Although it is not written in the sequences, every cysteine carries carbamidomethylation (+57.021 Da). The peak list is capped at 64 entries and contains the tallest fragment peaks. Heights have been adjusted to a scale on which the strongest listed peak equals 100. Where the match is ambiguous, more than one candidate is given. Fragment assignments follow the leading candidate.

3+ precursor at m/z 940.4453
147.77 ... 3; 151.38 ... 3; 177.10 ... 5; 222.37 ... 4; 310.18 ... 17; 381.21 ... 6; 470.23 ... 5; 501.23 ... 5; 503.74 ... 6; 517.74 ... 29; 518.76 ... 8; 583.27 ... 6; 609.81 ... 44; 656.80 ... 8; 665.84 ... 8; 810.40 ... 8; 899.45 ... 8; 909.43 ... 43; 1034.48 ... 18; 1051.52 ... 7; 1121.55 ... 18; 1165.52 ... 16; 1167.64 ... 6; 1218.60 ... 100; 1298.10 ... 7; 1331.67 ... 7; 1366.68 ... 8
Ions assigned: nothing assigned
Peptide: not identified
Neutral mass: 2818.314 Da

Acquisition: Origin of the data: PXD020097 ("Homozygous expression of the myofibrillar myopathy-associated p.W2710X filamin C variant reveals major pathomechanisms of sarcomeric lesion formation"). The sample derives from Mus musculus. Conditions of this sample: material: soleus muscle fiber sarcoplasm, laser-microdissected; extract: tryptic digest. Digestion was done with trypsin. Spectra were acquired on Q Exactive.